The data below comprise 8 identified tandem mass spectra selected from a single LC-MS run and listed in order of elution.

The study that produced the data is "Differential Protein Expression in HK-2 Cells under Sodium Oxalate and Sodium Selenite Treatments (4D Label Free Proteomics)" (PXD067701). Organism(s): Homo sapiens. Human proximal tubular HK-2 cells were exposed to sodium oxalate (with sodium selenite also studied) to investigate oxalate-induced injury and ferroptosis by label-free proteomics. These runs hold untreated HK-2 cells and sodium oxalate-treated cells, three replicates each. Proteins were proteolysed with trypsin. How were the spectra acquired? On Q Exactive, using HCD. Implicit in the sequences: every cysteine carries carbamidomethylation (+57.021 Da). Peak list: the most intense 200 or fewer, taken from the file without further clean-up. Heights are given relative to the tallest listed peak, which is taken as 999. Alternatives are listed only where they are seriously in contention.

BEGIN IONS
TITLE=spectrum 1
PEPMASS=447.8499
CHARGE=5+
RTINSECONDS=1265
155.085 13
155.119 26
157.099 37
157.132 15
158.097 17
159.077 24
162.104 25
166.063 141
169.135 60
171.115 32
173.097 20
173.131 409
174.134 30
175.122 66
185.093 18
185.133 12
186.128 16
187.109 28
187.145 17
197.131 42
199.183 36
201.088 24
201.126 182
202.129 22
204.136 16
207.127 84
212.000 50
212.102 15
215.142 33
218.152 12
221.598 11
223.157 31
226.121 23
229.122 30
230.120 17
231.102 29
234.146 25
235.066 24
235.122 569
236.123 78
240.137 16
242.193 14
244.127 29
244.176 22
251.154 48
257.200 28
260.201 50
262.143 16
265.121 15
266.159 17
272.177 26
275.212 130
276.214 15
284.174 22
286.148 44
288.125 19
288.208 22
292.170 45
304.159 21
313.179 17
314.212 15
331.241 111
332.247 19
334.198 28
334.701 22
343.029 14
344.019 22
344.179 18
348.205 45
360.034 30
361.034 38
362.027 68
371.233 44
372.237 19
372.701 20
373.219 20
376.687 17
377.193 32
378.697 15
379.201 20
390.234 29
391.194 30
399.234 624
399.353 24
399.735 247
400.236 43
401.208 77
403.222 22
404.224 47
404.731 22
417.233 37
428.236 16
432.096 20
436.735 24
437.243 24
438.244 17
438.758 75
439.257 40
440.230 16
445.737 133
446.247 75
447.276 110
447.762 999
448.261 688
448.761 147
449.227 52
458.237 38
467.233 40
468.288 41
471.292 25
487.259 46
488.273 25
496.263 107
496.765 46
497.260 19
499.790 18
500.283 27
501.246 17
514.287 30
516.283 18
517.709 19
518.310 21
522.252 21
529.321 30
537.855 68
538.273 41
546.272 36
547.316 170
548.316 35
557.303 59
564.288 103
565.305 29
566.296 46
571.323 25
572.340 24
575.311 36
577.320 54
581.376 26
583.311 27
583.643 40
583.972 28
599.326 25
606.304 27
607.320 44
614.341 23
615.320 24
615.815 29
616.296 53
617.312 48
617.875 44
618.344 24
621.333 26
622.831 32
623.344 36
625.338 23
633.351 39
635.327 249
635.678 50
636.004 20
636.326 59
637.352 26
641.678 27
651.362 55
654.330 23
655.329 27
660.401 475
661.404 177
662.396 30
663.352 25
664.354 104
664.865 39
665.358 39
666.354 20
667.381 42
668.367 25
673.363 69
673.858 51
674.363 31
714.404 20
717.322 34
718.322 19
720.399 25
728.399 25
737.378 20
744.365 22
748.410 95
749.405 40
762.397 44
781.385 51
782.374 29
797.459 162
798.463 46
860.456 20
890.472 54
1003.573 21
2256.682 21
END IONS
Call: SLIGVEYKPVSATGAEDKDKK (90%)
Elemental formula: C98H163N25O34
Theoretical neutral mass: 2234.1794 Da
Precursor mass error: +15.0 ppm
Annotated peaks:
* 173.131 = a(2)
* 174.134 = a(2) iso1
* 187.109 = y(3)-NH3 2+
* 201.126 = b(2)
* 202.129 = b(2) iso1
* 251.154 = y(4)-NH3 2+
* 257.200 = y(2)-H2O
* 275.212 = y(2)
* 276.214 = y(2) iso1
* 314.212 = b(3)
* 371.233 = b(4)
* 372.237 = b(4) iso1
* 372.701 = y(6)-H2O 2+
* 390.234 = y(3)
* 417.233 = y(7) 2+
* 436.735 = y(8)-H2O 2+
* 437.243 = b(8)-NH3 2+
* 445.737 = y(8) 2+
* 487.259 = y(9)-H2O 2+
* 496.263 = y(9) 2+
* 496.765 = y(9) 2+ iso1
* 566.296 = y(11)-H2O 2+
* 614.341 = b(12)-NH3 2+
* 615.815 = y(12)-H2O 2+
* 633.351 = y(5)
* 654.330 = b(19) 3+
* 664.354 = b(13)-H2O 2+
* 664.865 = b(13)-NH3 2+
* 673.363 = b(13) 2+
* 673.858 = b(13) 2+ iso1
* 674.363 = b(13) 2+ iso2
* 728.399 = b(15)-H2O 2+
* 762.397 = b(7)
* 890.472 = y(8)

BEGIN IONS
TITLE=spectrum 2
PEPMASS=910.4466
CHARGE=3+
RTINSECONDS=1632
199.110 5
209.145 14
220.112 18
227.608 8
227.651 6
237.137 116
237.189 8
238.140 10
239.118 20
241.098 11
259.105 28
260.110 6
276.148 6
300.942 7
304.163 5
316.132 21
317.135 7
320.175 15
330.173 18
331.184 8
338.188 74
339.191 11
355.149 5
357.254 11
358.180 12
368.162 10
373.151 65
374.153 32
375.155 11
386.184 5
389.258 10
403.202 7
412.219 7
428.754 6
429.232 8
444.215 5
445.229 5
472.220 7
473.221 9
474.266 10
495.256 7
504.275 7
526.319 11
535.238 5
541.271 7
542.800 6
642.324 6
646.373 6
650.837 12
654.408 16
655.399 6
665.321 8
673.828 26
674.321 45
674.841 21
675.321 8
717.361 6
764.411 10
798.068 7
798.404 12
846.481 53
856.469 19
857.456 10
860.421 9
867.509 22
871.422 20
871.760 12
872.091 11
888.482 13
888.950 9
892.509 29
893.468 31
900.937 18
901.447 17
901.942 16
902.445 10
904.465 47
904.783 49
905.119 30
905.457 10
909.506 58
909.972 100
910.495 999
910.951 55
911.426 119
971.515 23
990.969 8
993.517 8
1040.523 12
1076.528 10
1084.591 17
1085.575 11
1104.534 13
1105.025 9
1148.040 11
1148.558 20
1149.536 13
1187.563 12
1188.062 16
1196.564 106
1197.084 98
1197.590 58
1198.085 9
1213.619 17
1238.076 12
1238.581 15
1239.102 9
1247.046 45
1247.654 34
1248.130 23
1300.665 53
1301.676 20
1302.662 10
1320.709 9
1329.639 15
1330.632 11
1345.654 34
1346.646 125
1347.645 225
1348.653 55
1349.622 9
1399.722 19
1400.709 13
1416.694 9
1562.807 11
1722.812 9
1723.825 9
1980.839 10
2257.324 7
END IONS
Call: VHTPSGAVEECYVSELDSDKHTIR (99%)
Elemental formula: C115H181N33O42S
Theoretical neutral mass: 2728.2763 Da
Precursor mass error: +15.3 ppm
Annotated peaks:
* 209.145 = a(2)
* 237.137 = b(2)
* 238.140 = b(2) iso1
* 320.175 = b(3)-H2O
* 330.173 = internal SEL
* 338.188 = b(3)
* 339.191 = b(3) iso1
* 389.258 = y(3)
* 526.319 = y(4)
* 541.271 = internal PSGAVE
* 542.800 = y(9) 2+
* 642.324 = y(11)-NH3 2+
* 650.837 = y(11) 2+
* 654.408 = y(5)
* 856.469 = y(7)
* 860.421 = b(9)-H2O
* 904.783 = p-NH3 3+
* 905.119 = p-NH3 3+ iso1
* 905.457 = p-NH3 3+ iso2
* 971.515 = y(8)
* 990.969 = y(16) 2+
* 1084.591 = y(9)
* 1104.534 = y(19) 2+
* 1148.040 = y(20) 2+
* 1149.536 = b(11)-H2O
* 1187.563 = y(21)-H2O 2+
* 1188.062 = y(21)-H2O 2+ iso1
* 1196.564 = y(21) 2+
* 1213.619 = y(10)
* 1238.076 = y(22)-H2O 2+
* 1238.581 = y(22)-H2O 2+ iso1
* 1300.665 = y(11)
* 1301.676 = y(11) iso1
* 1399.722 = y(12)
* 1562.807 = y(13)
* 1722.812 = y(14)
* 1723.825 = y(14) iso1

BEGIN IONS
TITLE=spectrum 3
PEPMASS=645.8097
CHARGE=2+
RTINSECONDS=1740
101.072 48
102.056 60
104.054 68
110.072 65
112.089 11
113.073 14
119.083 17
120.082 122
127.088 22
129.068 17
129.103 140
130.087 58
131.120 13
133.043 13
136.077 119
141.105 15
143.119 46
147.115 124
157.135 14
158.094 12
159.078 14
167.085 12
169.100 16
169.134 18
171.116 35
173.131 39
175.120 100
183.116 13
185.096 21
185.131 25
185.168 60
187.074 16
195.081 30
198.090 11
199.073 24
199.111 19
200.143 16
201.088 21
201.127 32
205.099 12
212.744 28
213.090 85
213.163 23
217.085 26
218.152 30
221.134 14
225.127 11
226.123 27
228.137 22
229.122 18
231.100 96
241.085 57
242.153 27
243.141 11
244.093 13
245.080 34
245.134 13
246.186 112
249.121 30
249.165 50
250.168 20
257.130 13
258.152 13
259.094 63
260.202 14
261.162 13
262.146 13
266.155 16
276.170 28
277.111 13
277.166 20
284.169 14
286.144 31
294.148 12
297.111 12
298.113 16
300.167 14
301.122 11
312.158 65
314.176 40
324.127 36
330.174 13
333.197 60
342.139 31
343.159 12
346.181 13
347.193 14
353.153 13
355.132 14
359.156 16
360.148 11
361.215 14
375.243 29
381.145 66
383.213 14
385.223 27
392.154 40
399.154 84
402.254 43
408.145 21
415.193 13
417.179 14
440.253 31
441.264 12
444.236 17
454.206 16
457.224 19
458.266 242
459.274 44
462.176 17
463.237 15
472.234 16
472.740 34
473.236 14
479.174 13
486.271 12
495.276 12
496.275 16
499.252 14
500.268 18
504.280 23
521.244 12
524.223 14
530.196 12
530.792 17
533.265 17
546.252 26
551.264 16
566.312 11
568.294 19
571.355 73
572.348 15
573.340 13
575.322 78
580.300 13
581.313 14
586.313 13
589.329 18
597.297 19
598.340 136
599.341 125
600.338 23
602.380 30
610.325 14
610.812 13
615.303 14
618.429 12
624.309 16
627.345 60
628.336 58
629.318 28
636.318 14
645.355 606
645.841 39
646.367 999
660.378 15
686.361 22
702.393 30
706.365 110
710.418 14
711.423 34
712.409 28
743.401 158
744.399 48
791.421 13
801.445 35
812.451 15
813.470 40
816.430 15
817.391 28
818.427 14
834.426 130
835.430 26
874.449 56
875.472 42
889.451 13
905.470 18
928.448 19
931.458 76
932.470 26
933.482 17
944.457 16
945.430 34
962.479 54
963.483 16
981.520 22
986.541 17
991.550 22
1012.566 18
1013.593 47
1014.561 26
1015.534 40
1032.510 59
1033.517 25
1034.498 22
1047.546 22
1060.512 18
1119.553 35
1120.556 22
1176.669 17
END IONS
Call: EETGMGDIPDVK (99%)
Elemental formula: C53H87N13O22S
Theoretical neutral mass: 1289.5809 Da
Precursor mass error: +18.5 ppm
Annotated peaks:
* 102.056 = a(1)
* 104.054 = imm(M)
* 129.103 = y(1)-H2O
* 130.087 = y(1)-NH3
* 147.115 = y(1)
* 231.100 = a(2)
* 241.085 = b(2)-H2O
* 246.186 = y(2)
* 259.094 = b(2)
* 286.144 = internal GDI
* 312.158 = internal PDV
* 342.139 = b(3)-H2O
* 360.148 = b(3)
* 361.215 = y(3)
* 399.154 = b(4)-H2O
* 440.253 = y(4)-H2O
* 457.224 = y(9)-H2O 2+
* 458.266 = y(4)
* 459.274 = y(4) iso1
* 530.196 = b(5)-H2O
* 571.355 = y(5)
* 686.361 = y(6)
* 743.401 = y(7)
* 744.399 = y(7) iso1
* 874.449 = y(8)
* 931.458 = y(9)
* 932.470 = y(9) iso1
* 933.482 = y(9) iso2
* 1032.510 = y(10)
* 1033.517 = y(10) iso1
Probable second peptide in the scan: ESLQQMAEVTR, charge 2, m/z 646.33; its peaks: y(1) 175.120, b(2) 217.085, y(2) 276.170, y(4) 504.280, y(5) 575.322, y(6) 706.365, y(7) 834.426, y(8) 962.479

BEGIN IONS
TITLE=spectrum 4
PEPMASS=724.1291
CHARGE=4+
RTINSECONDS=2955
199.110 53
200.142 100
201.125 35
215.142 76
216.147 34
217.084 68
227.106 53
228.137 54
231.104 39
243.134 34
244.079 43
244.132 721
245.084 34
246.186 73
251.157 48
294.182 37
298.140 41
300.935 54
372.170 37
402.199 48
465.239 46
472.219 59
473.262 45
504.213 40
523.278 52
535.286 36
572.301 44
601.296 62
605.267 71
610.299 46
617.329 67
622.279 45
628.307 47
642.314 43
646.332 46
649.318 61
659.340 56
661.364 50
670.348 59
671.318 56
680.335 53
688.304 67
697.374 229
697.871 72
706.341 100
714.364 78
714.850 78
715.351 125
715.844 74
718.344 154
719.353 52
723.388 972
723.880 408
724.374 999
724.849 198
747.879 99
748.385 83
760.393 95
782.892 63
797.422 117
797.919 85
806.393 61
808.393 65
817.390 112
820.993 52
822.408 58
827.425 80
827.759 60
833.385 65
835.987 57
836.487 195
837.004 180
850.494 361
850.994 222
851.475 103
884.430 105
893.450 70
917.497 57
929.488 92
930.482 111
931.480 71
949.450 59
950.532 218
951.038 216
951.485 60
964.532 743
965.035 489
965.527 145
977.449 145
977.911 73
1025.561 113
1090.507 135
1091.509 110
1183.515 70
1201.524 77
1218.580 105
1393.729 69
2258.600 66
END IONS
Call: YGPGEPSPVSETVVTPEAAPEKNPVDVK (90%)
Elemental formula: C128H201N31O45
Theoretical neutral mass: 2892.4393 Da
Precursor mass error: +16.6 ppm
Annotated peaks:
* 246.186 = y(2)
* 504.213 = b(5)
* 688.304 = b(7)
* 697.374 = y(13) 2+
* 697.871 = y(13) 2+ iso1
* 747.879 = y(14) 2+
* 748.385 = y(14) 2+ iso1
* 797.422 = y(15) 2+
* 797.919 = y(15) 2+ iso1
* 884.430 = b(9)
* 1025.561 = y(9)
* 1183.515 = b(12)-H2O
* 1201.524 = b(12)
* 1393.729 = y(13)

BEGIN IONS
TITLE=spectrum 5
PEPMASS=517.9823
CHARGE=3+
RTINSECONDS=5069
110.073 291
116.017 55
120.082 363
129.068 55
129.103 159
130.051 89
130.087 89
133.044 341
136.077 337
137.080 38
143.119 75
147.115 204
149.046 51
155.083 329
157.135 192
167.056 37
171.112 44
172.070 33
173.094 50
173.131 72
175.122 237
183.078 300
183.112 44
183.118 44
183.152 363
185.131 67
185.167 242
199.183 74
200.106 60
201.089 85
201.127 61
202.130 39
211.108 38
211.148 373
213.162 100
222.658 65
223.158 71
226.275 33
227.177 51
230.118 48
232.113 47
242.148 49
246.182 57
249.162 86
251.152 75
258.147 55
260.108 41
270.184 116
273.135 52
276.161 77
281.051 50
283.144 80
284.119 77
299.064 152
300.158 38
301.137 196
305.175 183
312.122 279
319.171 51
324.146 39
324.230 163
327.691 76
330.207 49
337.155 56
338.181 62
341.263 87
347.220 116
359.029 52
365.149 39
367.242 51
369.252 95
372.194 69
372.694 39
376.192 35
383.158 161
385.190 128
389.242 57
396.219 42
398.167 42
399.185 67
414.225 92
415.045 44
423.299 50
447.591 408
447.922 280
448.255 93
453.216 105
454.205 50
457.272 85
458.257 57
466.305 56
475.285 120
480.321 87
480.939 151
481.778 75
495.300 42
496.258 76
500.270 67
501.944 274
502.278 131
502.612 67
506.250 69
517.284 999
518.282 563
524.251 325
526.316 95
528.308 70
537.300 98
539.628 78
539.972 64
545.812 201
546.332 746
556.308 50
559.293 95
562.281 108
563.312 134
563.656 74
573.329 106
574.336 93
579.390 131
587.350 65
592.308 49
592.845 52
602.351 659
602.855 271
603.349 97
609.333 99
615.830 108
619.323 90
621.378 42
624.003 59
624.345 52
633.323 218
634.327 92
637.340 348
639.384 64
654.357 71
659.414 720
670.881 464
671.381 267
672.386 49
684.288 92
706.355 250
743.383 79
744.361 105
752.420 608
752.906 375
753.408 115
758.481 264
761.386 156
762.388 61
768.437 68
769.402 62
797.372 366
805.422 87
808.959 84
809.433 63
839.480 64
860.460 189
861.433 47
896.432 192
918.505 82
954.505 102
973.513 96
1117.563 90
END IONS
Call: VLGVPIIVQASQAEK (90%)
Elemental formula: C70H122N18O21
Theoretical neutral mass: 1550.9032 Da
Precursor mass error: +14.1 ppm
Annotated peaks:
* 129.103 = y(1)-H2O
* 130.087 = y(1)-NH3
* 147.115 = y(1)
* 185.167 = a(2)
* 213.162 = b(2)
* 258.147 = y(2)-H2O
* 270.184 = b(3)
* 273.135 = y(5)-NH3 2+
* 276.161 = y(2)
* 369.252 = b(4)
* 372.194 = y(7)-H2O 2+
* 372.694 = y(7)-H2O 2+ iso1
* 466.305 = b(5)
* 562.281 = y(5)
* 579.390 = b(6)
* 633.323 = y(6)
* 634.327 = y(6) iso1
* 743.383 = y(7)-H2O
* 744.361 = y(7)-NH3
* 761.386 = y(7)
* 762.388 = y(7) iso1
* 860.460 = y(8)
Probable second peptide in the scan: SLHDALCVLAQTVK, charge 3, m/z 518.96; its peaks: b(2) 201.127, y(2) 246.182, b(4) 453.216, b(5) 524.251, y(5) 546.332, b(6) 637.340, y(6) 659.414, y(7) 758.481, b(7) 797.372, b(8) 896.432

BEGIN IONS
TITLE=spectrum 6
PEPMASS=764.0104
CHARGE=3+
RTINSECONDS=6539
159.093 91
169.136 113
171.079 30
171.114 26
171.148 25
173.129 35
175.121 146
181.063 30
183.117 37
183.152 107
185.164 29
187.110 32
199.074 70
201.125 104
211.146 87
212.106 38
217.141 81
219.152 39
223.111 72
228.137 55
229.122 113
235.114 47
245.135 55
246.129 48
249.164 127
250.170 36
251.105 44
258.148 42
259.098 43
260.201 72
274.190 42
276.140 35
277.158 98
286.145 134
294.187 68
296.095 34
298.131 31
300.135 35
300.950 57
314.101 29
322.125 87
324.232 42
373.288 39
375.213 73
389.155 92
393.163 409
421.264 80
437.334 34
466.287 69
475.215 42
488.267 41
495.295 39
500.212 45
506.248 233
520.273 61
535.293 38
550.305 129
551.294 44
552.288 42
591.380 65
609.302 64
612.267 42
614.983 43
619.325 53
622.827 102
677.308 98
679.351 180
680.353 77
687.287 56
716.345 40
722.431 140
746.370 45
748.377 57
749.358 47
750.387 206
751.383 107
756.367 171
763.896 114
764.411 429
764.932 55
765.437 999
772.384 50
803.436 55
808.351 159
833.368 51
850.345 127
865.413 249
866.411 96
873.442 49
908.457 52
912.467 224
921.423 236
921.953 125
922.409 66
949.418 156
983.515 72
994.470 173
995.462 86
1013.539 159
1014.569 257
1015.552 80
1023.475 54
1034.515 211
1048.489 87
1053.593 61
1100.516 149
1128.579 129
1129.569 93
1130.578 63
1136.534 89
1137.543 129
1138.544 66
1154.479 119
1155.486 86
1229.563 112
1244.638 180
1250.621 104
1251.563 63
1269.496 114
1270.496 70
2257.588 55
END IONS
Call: LMAGFVECLDCEDAEEFVR (99%)
Elemental formula: C97H148N24O34S3
Theoretical neutral mass: 2288.9752 Da
Precursor mass error: +14.9 ppm
Annotated peaks:
* 175.121 = y(1)
* 217.141 = a(2)
* 245.135 = b(2)
* 274.190 = y(2)
* 421.264 = y(3)
* 520.273 = b(5)
* 550.305 = y(4)
* 619.325 = b(6)
* 679.351 = y(5)
* 680.353 = y(5) iso1
* 748.377 = b(7)
* 750.387 = y(6)
* 865.413 = y(7)
* 866.411 = y(7) iso1
* 994.470 = y(8)
* 1136.534 = b(10)
* 1154.479 = y(9)
* 1155.486 = y(9) iso1
* 1269.496 = y(10)
* 1270.496 = y(10) iso1

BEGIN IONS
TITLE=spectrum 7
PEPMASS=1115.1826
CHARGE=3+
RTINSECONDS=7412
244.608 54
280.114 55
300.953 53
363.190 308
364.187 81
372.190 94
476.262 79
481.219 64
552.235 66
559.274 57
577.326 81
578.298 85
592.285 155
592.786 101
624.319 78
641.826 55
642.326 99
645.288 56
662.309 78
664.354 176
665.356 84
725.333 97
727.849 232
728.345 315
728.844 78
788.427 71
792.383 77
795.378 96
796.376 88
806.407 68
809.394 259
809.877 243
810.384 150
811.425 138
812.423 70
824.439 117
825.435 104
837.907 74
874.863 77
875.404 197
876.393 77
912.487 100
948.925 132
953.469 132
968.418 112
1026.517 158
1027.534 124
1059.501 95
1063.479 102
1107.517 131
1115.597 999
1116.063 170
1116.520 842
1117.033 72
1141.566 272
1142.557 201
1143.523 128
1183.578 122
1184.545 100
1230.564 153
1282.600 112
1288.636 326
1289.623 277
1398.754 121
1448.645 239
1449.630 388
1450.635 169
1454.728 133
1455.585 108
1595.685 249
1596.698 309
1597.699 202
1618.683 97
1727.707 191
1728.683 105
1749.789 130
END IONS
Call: KSDGVHTVETEVGDYMFCFDNTFSTISEK (99%)
Elemental formula: C145H215N35O52S2
Theoretical neutral mass: 3342.4697 Da
Precursor mass error: +16.8 ppm
Annotated peaks:
* 363.190 = y(3)
* 476.262 = y(4)
* 577.326 = y(5)
* 592.285 = b(11) 2+
* 592.786 = b(11) 2+ iso1
* 624.319 = b(6)
* 641.826 = b(12) 2+
* 664.354 = y(6)
* 665.356 = y(6) iso1
* 727.849 = b(14) 2+
* 728.345 = b(14) 2+ iso1
* 728.844 = b(14) 2+ iso2
* 806.407 = b(8)-H2O
* 809.394 = b(15) 2+
* 811.425 = y(7)
* 812.423 = y(7) iso1
* 824.439 = b(8)
* 912.487 = y(8)
* 953.469 = b(9)
* 1026.517 = y(9)
* 1141.566 = y(10)
* 1183.578 = b(11)
* 1288.636 = y(11)
* 1448.645 = y(12)
* 1595.685 = y(13)
* 1596.698 = y(13) iso1
* 1597.699 = y(13) iso2

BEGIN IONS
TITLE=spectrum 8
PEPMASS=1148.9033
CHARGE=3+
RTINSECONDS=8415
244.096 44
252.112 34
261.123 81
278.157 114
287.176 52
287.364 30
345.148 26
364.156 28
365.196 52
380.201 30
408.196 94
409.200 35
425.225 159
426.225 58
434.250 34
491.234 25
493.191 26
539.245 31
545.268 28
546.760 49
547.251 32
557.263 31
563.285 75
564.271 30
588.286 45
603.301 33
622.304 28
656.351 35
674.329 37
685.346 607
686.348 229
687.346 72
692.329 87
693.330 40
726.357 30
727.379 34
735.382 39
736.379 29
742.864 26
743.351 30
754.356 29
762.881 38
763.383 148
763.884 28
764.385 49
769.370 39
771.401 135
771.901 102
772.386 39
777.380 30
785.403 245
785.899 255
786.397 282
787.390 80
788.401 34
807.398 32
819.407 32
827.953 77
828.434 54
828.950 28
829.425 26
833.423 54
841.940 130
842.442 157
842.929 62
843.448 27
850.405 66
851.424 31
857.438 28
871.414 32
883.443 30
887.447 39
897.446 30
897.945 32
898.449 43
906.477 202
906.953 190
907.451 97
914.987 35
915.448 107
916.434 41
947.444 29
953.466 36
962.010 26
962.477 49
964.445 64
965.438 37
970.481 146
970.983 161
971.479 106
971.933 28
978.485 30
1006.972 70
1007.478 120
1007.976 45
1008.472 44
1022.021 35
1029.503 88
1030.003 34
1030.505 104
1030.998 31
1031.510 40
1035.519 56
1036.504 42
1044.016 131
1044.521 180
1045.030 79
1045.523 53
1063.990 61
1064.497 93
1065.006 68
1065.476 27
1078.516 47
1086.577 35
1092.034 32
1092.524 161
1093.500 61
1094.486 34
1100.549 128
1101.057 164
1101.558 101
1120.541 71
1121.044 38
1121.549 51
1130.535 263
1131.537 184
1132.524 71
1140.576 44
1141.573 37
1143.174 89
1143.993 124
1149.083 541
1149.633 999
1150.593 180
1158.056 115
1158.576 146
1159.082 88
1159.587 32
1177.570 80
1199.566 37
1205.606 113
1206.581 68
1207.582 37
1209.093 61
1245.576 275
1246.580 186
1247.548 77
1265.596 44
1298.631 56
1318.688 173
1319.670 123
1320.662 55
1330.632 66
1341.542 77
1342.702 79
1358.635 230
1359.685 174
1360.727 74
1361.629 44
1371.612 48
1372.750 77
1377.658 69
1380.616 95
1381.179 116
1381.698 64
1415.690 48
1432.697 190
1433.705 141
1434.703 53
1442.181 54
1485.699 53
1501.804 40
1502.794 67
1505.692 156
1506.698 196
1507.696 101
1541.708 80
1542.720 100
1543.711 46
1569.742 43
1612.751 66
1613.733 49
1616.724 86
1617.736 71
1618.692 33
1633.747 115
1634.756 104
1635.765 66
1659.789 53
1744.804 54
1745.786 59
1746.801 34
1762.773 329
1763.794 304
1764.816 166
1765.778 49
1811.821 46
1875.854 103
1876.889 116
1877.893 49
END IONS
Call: KASFEEASNQLINHIEQFLDTNETPYFMK (99%)
Elemental formula: C154H230N38O50S
Theoretical neutral mass: 3443.6344 Da
Precursor mass error: +15.6 ppm
Annotated peaks:
* 261.123 = y(2)-NH3
* 278.157 = y(2)
* 287.176 = b(3)
* 365.196 = internal INH
* 408.196 = y(3)-NH3
* 409.200 = y(3)-NH3 iso1
* 425.225 = y(3)
* 426.225 = y(3) iso1
* 493.191 = internal SFEE
* 545.268 = b(5)-H2O
* 546.760 = b(10) 2+
* 563.285 = b(5)
* 588.286 = y(4)
* 603.301 = b(11) 2+
* 674.329 = b(6)-H2O
* 685.346 = y(5)
* 686.348 = y(5) iso1
* 687.346 = y(5) iso2
* 692.329 = b(6)
* 693.330 = b(6) iso1
* 769.370 = y(6)-NH3
* 785.403 = b(14) 2+
* 785.899 = b(14) 2+ iso1
* 786.397 = y(6)
* 833.423 = b(15)-NH3 2+
* 841.940 = b(15) 2+
* 842.442 = b(15) 2+ iso1
* 850.405 = b(8)
* 897.446 = b(16)-H2O 2+
* 897.945 = b(16)-H2O 2+ iso1
* 898.449 = b(16)-H2O 2+ iso2
* 915.448 = y(7)
* 964.445 = b(9)
* 970.481 = b(17) 2+
* 970.983 = b(17) 2+ iso1
* 971.479 = b(17) 2+ iso2
* 1006.972 = y(16) 2+
* 1007.478 = y(16) 2+ iso1
* 1007.976 = y(16) 2+ iso2
* 1008.472 = y(16) 2+ iso3
* 1035.519 = b(18)-NH3 2+
* 1044.016 = b(18) 2+
* 1044.521 = b(18) 2+ iso1
* 1045.030 = b(18) 2+ iso2
* 1045.523 = b(18) 2+ iso3
* 1063.990 = y(17) 2+
* 1064.497 = y(17) 2+ iso1
* 1065.006 = y(17) 2+ iso2
* 1092.034 = b(19)-NH3 2+
* 1100.549 = b(19) 2+
* 1101.057 = b(19) 2+ iso1
* 1101.558 = b(19) 2+ iso2
* 1120.541 = y(18) 2+
* 1121.044 = y(18) 2+ iso1
* 1121.549 = y(18) 2+ iso2
* 1130.535 = y(9)
* 1131.537 = y(9) iso1
* 1158.056 = b(20) 2+
* 1205.606 = b(11)
* 1265.596 = b(22) 2+
* 1318.688 = b(12)
* 1358.635 = y(11)
* 1415.690 = b(13)-NH3
* 1432.697 = b(13)
* 1433.705 = b(13) iso1
* 1434.703 = b(13) iso2
* 1505.692 = y(12)
* 1506.698 = y(12) iso1
* 1507.696 = y(12) iso2
* 1569.742 = b(14)
* 1616.724 = y(13)-NH3
* 1617.736 = y(13)-NH3 iso1
* 1633.747 = y(13)
* 1634.756 = y(13) iso1
* 1635.765 = y(13) iso2
* 1744.804 = y(14)-H2O
* 1745.786 = y(14)-NH3
* 1746.801 = y(14)-NH3 iso1
* 1762.773 = y(14)
* 1875.854 = y(15)